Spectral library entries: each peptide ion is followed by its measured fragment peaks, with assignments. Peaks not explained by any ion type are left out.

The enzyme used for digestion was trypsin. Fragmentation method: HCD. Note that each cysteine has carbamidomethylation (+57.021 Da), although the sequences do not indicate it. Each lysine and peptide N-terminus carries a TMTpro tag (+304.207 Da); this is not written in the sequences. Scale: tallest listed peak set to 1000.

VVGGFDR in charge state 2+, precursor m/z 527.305
112.087;112 "immonium R-NH3",
120.081;750 "immonium F",
158.093;196 "y1-NH3",
175.119;1000 "y1",
273.120;115 "y2-NH3",
305.215;100 "tag ion",
320.124;44 "internal-GFD",
376.288;97 "a1",
377.146;60 "internal-GGFD",
404.283;203 "b1",
420.188;34 "y3-NH3",
503.352;74 "b2",
534.231;73 "y5-NH3",
551.258;67 "y5",
560.374;49 "b3",
617.395;152 "b4",
633.300;59 "y6-NH3",
650.326;109 "y6",
736.468;38 "a5",
764.462;34 "b5"
Confidence: near certain

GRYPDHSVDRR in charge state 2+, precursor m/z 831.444
112.087;57 "immonium R-NH3",
157.109;44 "y1-H2O",
158.093;40 "y1-NH3",
175.119;1000 "y1",
313.210;105 "y2-H2O",
314.194;88 "y2-NH3",
331.220;314 "y2",
501.310;21 "b2-NH3",
518.338;96 "b2",
653.405;58 "a3",
664.375;31 "b3-NH3",
666.336;42 "b9(2+)",
681.400;44 "b3",
735.384;60 "b10-H2O(2+)",
744.388;259 "b10(2+)",
751.399;273 "y6-H2O",
752.382;94 "y6-NH3",
769.407;125 "y6",
822.438;750 "precursor-H2O(2+)",
876.454;127 "b5-NH3",
893.480;928 "b5",
1313.654;51 "b9-H2O",
1314.641;52 "b9-NH3",
1331.668;432 "b9",
1469.756;55 "b10-H2O",
1470.737;39 "b10-NH3",
1487.769;100 "b10"
Confidence: near certain

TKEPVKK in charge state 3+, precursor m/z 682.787
305.214;831 "tag ion",
406.262;404 "b1",
451.320;970 "y1",
484.307;335 "b3(2+)",
540.376;576 "y4(2+)",
582.368;139 "b5(2+)",
629.433;130 "internal-PVK",
798.519;348 "b6(2+)",
821.049;158 "y6(2+)",
838.563;351 "b2",
883.623;498 "y2",
939.614;205 "a3",
967.607;963 "b3",
1079.744;1000 "y4",
1135.733;163 "a5",
1163.729;356 "b5",
1208.785;190 "y5"
Confidence: near certain